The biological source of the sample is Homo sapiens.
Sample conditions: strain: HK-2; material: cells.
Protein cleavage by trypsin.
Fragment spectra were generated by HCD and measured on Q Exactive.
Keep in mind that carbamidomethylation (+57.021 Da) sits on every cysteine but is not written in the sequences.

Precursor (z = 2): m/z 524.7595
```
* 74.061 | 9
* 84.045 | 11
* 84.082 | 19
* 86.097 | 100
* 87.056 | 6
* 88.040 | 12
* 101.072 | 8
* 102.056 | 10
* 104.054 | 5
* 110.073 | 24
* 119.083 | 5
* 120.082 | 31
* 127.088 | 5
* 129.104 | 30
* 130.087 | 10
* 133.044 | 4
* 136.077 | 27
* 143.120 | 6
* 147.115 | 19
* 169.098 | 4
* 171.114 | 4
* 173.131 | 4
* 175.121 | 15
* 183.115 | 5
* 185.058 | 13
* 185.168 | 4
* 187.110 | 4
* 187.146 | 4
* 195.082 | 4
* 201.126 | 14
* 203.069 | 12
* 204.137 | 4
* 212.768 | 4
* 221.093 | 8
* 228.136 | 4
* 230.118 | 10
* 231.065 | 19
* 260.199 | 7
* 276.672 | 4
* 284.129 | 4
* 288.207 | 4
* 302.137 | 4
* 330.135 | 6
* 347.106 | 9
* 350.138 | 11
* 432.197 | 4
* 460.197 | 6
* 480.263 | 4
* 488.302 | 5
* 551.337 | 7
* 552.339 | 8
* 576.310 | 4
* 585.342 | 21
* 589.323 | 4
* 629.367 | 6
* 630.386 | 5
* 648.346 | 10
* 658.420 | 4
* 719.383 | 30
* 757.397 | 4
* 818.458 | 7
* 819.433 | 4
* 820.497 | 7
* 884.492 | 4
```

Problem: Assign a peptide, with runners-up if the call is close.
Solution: {"DDVACDIIK": 0.99}

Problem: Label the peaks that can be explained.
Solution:
ion	m/z
y1 +K	147.12
y2 +I	260.20
y4 +DI	488.30
y5 +C	648.35
y6 +A	719.38
y7 +V	818.46
b2 +DD	231.07
b3 +V	330.14
y1-18	129.10
y1-17	130.09
a1	88.04
a2	203.07
a3	302.14
int(ACD)	347.11
imm(K-17)	84.08
imm(L/I)	86.10
imm(C(cam))	133.04

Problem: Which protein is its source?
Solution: KRR1 small subunit processome component homolog (KRR1, Q13601), residues 138 to 146.

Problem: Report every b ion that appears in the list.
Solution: b2 and b3.

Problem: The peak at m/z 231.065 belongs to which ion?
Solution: For m/z 231.065, the assignment is b2: the first 2 residues (DD), charge 1+.